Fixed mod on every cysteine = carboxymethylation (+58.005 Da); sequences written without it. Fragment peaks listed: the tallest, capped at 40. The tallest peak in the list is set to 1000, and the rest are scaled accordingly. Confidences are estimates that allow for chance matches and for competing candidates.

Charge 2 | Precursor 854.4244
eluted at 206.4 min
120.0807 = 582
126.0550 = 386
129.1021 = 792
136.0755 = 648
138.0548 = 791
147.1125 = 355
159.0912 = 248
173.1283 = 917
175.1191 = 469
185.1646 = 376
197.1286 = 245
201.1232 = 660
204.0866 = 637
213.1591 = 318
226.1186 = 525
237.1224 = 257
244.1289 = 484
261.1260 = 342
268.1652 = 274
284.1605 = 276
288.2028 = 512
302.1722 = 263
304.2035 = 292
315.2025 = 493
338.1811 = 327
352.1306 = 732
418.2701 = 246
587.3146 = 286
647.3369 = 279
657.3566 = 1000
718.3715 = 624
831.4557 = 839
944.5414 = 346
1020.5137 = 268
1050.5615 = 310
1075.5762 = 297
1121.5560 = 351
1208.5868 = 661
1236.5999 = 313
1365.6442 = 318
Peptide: VSGVECMILANDATVK
Match probability: 0.90
Chemical formula: C71H122N18O26S2 | Precursor error: +7.2 ppm | Matched intensity: 30% | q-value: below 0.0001 | Protein match: Methylcrotonoyl-CoA carboxylase beta chain, mitochondrial (MCCC2, U3E8F4) | Species: Callithrix jacchus
Ion assignments:
| m/z | ion |
|---|---|
| 129.10 | y1-H2O |
| 147.11 | y1 |
| 226.12 | b3-H2O |
| 244.13 | b3 |
| 418.27 | y4 |
| 647.34 | y6 |
| 718.37 | y7 |
| 831.46 | y8 |
| 944.54 | y9 |
| 1075.58 | y10 |
| 1236.60 | y11 |
| 1365.64 | y12 |

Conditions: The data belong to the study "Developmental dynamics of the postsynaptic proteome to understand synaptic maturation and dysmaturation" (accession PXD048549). Species in the dataset: Callithrix jacchus and Mus musculus. Sample conditions: health: normal; time: adult; extract: postsynaptic density fraction. Protease for the digest: trypsin. Precursors were fragmented using HCD; instrument: Q Exactive HF-X.